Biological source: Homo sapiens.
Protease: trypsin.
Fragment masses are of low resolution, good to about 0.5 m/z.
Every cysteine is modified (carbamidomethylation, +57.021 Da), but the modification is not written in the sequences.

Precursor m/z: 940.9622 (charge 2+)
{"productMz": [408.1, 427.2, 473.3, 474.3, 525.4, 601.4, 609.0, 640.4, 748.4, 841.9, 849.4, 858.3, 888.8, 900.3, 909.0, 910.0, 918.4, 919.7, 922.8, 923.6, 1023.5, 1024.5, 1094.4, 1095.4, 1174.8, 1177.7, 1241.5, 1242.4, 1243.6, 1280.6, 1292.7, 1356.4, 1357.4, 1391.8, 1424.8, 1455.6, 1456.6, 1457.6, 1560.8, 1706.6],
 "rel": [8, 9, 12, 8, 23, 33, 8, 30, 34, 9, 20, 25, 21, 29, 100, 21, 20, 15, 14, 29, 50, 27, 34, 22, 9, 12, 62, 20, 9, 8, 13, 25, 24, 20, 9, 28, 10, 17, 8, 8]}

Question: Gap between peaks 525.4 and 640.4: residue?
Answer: The gap amounts to 115.0; the matching residue is aspartate (D) at residue mass 115.0.

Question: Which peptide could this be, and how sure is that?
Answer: PTGGIVDM(ox)ASSTFQGIQR
P(correct): 99%

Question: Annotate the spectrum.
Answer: {"408.1": "b(5)-H2O", "473.3": "y(4)", "525.4": "b(6)", "601.4": "y(5)", "640.4": "b(7)", "748.4": "y(6)", "841.9": "y(16)²⁺", "849.4": "y(7)", "858.3": "b(9)", "918.4": "y(8)-H2O", "1023.5": "y(9)", "1024.5": "y(9) iso1", "1094.4": "y(10)", "1095.4": "y(10) iso1", "1241.5": "y(11)", "1242.4": "y(11) iso1", "1280.6": "b(13)", "1356.4": "y(12)", "1357.4": "y(12) iso1", "1455.6": "y(13)", "1456.6": "y(13) iso1", "1560.8": "b(16)-H2O", "1706.6": "b(17)"}

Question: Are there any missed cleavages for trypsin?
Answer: Zero.

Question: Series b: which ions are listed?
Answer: b6, b7, b9, b13 and b17.

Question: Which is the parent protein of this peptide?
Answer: Intermembrane lipid transfer protein VPS13C (VPS13C, Q709C8), residues 3566 to 3583.